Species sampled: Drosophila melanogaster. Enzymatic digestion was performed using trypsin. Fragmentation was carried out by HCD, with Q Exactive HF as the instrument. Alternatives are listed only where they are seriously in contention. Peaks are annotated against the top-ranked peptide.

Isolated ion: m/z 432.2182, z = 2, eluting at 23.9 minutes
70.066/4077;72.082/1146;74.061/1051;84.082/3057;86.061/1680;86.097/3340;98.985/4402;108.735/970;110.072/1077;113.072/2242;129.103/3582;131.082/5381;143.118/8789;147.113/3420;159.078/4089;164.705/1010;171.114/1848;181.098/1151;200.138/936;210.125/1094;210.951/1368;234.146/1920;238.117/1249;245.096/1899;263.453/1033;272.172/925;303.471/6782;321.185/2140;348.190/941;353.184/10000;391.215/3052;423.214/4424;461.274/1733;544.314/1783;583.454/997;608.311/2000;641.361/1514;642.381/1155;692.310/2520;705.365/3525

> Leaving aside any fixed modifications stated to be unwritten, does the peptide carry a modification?
The answer is yes: oxidation on M4.

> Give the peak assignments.
70.066 [P immonium], 74.061 [T immonium], 84.082 [K-17 immonium], 86.097 [L/I immonium], 129.103 [y1-18], 131.082 [a2], 147.113 [y1], 159.078 [b2], 234.146 [y2], 238.117 [b3-18], 245.096 [PM(+15.99) internal], 321.185 [y6-64(2+)], 348.190 [y3], 353.184 [y6(2+)], 423.214 [p-18(2+)], 461.274 [y4], 544.314 [y5-64], 608.311 [y5], 641.361 [y6-64], 705.365 [y6]

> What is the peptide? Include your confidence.
GTPM(+15.99)LNSK 0.99

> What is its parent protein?
Fatty acid synthase (FASN1, B7Z001), residues 966 to 973 (shared; other genes: 1).

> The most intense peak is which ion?
m/z: 353.184 | Ion: y6(2+) | Description: the last 6 residues (PMLNSK), charge 2+